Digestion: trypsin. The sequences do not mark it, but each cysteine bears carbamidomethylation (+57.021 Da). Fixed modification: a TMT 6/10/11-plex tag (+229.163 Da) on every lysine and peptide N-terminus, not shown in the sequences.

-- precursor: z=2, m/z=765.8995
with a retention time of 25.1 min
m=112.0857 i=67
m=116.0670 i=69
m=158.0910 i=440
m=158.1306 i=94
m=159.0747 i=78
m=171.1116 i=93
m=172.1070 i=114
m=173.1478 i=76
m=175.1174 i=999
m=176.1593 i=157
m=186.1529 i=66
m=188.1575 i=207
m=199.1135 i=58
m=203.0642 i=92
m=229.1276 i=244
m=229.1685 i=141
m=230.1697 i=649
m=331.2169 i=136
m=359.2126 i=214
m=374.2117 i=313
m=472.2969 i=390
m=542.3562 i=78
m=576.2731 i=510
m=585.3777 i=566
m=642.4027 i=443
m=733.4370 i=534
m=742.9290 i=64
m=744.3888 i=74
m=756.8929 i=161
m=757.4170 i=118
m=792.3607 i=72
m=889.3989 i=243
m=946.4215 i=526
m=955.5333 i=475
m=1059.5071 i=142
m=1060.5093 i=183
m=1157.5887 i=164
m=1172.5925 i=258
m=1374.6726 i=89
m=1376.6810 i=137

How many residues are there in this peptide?
Residue count: 12.

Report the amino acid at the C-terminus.
R, that is, arginine.

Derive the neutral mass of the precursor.
1529.784 Da = 2 × (m/z − 1.00728).

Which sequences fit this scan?
1) ELLGPTDSDQAR	99%

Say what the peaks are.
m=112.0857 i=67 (R-NH3 immonium)
m=116.0670 i=69 (?)
m=158.0910 i=440 (y1-NH3)
m=158.1306 i=94 (?)
m=159.0747 i=78 (?)
m=171.1116 i=93 (int(LG))
m=172.1070 i=114 (?)
m=173.1478 i=76 (?)
m=175.1174 i=999 (y1)
m=176.1593 i=157 (?)
m=186.1529 i=66 (?)
m=188.1575 i=207 (?)
m=199.1135 i=58 (?)
m=203.0642 i=92 (int(DS))
m=229.1276 i=244 (y2-NH3)
m=229.1685 i=141 (?)
m=230.1697 i=649 (intact tag)
m=331.2169 i=136 (a1)
m=359.2126 i=214 (b1)
m=374.2117 i=313 (y3)
m=472.2969 i=390 (b2)
m=542.3562 i=78 (?)
m=576.2731 i=510 (y5)
m=585.3777 i=566 (b3)
m=642.4027 i=443 (b4)
m=733.4370 i=534 (?)
m=742.9290 i=64 (?)
m=744.3888 i=74 (?)
m=756.8929 i=161 (prec-H2O(2+))
m=757.4170 i=118 (?)
m=792.3607 i=72 (?)
m=889.3989 i=243 (y8)
m=946.4215 i=526 (y9)
m=955.5333 i=475 (b7)
m=1059.5071 i=142 (y10)
m=1060.5093 i=183 (y10 isotope)
m=1157.5887 i=164 (b9)
m=1172.5925 i=258 (y11)
m=1374.6726 i=89 (?)
m=1376.6810 i=137 (?)

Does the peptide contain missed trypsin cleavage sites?
Missed sites: 0.

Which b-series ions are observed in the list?
b1, b2, b3, b4, b7 and b9.

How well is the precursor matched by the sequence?
From the calculated m/z, 765.9017, an error of -2.9 ppm follows.